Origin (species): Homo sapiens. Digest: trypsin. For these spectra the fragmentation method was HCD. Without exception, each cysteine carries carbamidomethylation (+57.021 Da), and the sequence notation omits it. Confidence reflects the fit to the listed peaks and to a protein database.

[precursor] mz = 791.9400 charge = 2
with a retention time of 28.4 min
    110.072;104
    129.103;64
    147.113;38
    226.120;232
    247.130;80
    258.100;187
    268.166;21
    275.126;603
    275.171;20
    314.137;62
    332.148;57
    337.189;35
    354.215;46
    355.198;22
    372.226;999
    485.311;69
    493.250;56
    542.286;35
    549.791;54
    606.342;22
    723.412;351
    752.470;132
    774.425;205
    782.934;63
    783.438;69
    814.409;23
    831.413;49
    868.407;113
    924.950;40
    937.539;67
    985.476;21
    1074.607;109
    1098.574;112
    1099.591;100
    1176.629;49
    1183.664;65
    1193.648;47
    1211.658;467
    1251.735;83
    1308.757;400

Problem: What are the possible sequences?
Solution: HHGPISTTPGIIPQK
Match confidence: very strong, 99%

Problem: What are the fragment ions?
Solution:
372.226,y(3)+
275.126,b(2)+
1211.658,b(12)+
1308.757,y(13)+
723.412,y(14)++
226.120,int(PQ)
752.470,y(7)+
1098.574,b(11)+
110.072,imm H
1251.735,y(12)+
247.130,a(2)+
783.438,prec-H2O++ isotope
485.311,y(4)+
937.539,y(9)-NH3+
1183.664,a(12)+
129.103,y(1)-H2O+
782.934,prec-H2O++
314.137,b(3)-H2O+
332.148,b(3)+
493.250,b(10)++
549.791,b(11)++
831.413,b(8)+
1193.648,b(12)-H2O+
354.215,y(3)-H2O+
147.113,y(1)+
542.286,b(5)+
355.198,y(3)-NH3+
268.166,int(GPI)
275.171,y(2)+

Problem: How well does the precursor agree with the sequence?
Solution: Expected m/z 791.9386; deviation +1.7 ppm.

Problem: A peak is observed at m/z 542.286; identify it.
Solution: m/z 542.286 is assigned as b(5)+, that is, the first 5 residues (HHGPI), charge 1+.

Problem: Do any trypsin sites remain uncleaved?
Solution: The peptide contains none.

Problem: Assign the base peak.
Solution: Ion: y(3)+. m/z: 372.226. Corresponds to the last 3 residues (PQK), charge 1+.